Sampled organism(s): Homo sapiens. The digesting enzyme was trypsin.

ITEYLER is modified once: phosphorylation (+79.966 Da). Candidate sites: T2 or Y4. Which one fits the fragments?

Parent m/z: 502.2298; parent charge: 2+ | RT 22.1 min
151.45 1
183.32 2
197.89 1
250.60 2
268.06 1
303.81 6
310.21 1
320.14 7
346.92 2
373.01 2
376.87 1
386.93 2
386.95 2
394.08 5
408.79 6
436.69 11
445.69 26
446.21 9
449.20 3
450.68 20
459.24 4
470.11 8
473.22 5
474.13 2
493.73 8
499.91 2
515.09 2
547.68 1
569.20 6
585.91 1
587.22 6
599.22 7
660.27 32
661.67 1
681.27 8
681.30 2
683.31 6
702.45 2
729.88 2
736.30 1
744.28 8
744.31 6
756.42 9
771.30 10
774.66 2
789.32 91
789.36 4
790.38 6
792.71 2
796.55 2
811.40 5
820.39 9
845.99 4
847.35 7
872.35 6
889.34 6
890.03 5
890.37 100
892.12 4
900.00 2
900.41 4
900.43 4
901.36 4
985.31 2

The evidence from y4 at 660.27 and y5 at 789.32 fits Y4 and not T2. The site is Y4, and the peptide is written ITEY(+79.97)LER.

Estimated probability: 0.95
What each peak is: 436.69 y6-H2O^2 | 445.69 y6^2 | 474.13 internal-TEY(+79.97) | 569.20 b4-H2O | 587.22 b4 | 660.27 y4 | 771.30 y5-H2O | 789.32 y5 | 872.35 y6-H2O | 890.37 y6